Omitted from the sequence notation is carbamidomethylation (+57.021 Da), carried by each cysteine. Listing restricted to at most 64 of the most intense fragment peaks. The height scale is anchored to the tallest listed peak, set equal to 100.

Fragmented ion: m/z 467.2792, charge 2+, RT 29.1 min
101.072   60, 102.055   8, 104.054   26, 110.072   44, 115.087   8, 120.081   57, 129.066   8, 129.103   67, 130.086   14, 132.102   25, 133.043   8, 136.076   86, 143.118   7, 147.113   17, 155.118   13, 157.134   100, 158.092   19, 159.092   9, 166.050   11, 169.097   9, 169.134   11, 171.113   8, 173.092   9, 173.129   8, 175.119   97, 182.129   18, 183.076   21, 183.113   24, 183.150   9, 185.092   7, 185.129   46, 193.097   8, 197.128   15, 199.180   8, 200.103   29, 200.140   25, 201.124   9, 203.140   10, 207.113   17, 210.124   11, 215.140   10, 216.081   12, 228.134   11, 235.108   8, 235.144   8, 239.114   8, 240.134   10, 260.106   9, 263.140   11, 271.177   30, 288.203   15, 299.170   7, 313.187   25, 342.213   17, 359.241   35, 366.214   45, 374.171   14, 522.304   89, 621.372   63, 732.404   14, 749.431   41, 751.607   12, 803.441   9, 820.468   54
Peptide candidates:
1. IAQVYAIR (99%)
PTMs: none
Chemical formula: C43H72N12O11
Calculated mass: 932.5444 Da
Share of listed intensity explained: 59%
Bond coverage: 7 of 7
Observed mass: 932.544 Da
Peaks accounted for:
- 157.134: a2
- 175.119: y1
- 522.304: y4
- 136.076: immonium Y
- 621.372: y5
- 101.072: immonium Q
- 820.468: y7
- 185.129: b2
- 749.431: y6
- 359.241: y3
- 271.177: y2-NH3
- 200.103: internal AQ
- 200.140: internal QV-CO
- 313.187: b3
- 158.092: y1-NH3
- 342.213: y3-NH3
- 207.113: internal YA-CO
- 288.203: y2
- 732.404: y6-NH3
- 263.140: internal VY
- 228.134: internal QV
- 803.441: y7-NH3
- 235.108: internal YA
- 235.144: internal VY-CO
- 299.170: internal AQV

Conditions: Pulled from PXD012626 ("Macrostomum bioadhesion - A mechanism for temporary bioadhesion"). The sample under study is from Macrostomum lignano. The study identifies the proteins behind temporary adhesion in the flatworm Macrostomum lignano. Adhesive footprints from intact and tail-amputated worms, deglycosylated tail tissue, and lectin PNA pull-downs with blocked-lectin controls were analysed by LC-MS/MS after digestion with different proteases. Sample details: strain: DV1. The enzyme used for digestion was trypsin. Acquired on Q Exactive with HCD.